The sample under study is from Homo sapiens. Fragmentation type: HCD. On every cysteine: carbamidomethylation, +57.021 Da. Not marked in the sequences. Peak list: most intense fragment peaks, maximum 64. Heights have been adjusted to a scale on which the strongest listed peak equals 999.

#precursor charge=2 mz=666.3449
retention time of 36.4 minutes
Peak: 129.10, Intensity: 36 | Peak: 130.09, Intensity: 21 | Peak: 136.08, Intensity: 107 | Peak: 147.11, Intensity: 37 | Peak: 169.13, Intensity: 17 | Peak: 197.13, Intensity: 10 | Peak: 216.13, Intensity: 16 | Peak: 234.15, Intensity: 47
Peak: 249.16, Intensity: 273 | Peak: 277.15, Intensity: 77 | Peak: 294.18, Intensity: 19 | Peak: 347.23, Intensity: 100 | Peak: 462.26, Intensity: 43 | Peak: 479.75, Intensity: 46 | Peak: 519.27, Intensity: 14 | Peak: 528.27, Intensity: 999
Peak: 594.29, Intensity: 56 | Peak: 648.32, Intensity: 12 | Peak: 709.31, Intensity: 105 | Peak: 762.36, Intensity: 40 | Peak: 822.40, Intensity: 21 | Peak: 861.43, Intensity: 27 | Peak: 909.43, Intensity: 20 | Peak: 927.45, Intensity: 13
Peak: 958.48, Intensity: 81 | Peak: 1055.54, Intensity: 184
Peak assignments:
147.11  y1
234.15  y2
347.23  y3
462.26  y4
648.32  y6
762.36  y7
861.43  y8
958.48  y9
479.75  y9^2+
1055.54  y10
528.27  y10^2+
277.15  b2
129.10  y1-H2O
130.09  y1-NH3
216.13  y2-H2O
519.27  y10-H2O^2+
249.16  a2
169.13  int PV-CO
197.13  int PV
294.18  int PPV
594.29  int PPVNAD
136.08  imm(Y)
Top hit: YIPPVNADDLSK - 0.99
Formula: C60H94N14O20; Theoretical neutral mass: 1330.6769 Da; Precursor mass error: -1.2 ppm; Matched intensity: 93%; Bonds covered: 9 of 11; Protein's organism: Homo sapiens; Measured neutral mass: 1330.675 Da; Order not shown by the fragments: Y1-I2, A7-D8